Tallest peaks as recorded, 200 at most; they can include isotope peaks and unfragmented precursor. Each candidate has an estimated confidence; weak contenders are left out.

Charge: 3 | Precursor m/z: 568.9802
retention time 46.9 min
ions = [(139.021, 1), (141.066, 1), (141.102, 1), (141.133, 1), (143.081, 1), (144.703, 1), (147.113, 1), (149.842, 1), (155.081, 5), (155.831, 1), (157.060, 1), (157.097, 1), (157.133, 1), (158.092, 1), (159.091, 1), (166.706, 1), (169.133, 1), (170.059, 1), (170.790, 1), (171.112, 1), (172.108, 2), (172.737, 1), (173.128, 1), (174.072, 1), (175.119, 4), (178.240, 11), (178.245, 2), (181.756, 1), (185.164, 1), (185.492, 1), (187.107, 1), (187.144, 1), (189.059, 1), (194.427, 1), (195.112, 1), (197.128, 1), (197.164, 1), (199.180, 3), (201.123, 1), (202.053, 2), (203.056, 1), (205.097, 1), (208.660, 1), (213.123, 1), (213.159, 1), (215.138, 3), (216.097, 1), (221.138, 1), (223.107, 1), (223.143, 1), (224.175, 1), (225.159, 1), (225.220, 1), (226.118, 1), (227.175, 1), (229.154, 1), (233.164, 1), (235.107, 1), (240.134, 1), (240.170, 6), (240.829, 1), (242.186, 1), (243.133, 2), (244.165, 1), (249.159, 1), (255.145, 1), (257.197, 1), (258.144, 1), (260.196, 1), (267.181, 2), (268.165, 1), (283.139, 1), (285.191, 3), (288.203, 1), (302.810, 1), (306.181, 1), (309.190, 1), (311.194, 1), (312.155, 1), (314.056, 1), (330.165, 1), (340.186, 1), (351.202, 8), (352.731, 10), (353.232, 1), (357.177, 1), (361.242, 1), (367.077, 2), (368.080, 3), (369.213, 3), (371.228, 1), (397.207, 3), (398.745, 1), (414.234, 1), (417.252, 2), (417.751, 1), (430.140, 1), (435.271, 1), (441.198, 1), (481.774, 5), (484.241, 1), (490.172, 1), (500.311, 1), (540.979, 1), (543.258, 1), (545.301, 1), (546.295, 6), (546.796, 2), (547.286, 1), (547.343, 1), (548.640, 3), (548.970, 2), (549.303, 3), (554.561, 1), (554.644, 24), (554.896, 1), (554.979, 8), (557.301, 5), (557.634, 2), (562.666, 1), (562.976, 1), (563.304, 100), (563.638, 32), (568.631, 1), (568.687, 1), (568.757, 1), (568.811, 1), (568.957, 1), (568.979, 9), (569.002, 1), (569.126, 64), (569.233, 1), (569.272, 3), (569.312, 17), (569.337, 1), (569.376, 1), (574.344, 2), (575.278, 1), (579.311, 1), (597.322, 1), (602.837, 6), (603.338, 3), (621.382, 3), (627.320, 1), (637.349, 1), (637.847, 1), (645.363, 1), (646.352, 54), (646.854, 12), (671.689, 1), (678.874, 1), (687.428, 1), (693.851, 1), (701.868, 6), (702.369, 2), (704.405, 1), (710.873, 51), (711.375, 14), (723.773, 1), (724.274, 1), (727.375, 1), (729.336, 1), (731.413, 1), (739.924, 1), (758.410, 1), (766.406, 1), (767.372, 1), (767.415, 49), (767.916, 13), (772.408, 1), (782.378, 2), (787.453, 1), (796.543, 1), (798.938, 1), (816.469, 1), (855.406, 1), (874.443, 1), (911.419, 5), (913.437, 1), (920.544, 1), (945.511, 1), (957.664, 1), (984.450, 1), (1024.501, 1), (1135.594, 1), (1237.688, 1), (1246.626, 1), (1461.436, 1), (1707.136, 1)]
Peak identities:
y1-17	158.092
b1	172.108
int SL-28	173.128
y1	175.119
int SL	201.123
int IE-28	215.138
int IE	243.133
a2	257.197
b2-18	267.181
b2-17	268.165
b2	285.191
y2	288.203
int IES-18	312.155
int IES	330.165
y5^2	352.731
y5^2 iso1	353.232
b3-17	397.207
b3	414.234
y6^2	417.252
y6^2 iso1	417.751
y3	435.271
y7^2	481.774
b4-17	484.241
y8^2	546.295
y8^2 iso1	546.796
prec-18^3	562.976
prec-17^3	563.304
prec-17^3 iso1	563.638
prec^3	568.979
y4-17	574.344
b5-17	597.322
y9^2	602.837
y9^2 iso1	603.338
b10-17^2	627.320
y10-18^2	637.349
y10-18^2 iso1	637.847
y10^2	646.352
y10^2 iso1	646.854
y5-17	687.428
y11-18^2	701.868
y11-18^2 iso1	702.369
y11^2	710.873
y11^2 iso1	711.375
y12-18^2	758.410
y12^2	767.415
y12^2 iso1	767.916
y6-17	816.469
b7-17	855.406
y7-17	945.511
b8-17	984.450
Proposed peptide: [Carbamyl]-KIESLEEEIRFLR (85%)
PTMs: carbamylation on the N-terminus
Formula: C75H125N21O24
Calculated mass: 1703.9206 Da
Matched intensity: 62%
Cleavages seen: 11 of 12
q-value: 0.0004
Protein: Glial fibrillary acidic protein (GFAP, P14136)
Position in protein: 189-201
Order not shown by the fragments: I9-R10

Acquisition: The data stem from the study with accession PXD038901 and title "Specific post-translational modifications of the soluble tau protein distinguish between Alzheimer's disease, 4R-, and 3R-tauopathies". Taxonomy: Homo sapiens. Enzyme used for proteolysis: trypsin. Instrument: Orbitrap Fusion Lumos (fragmentation by HCD).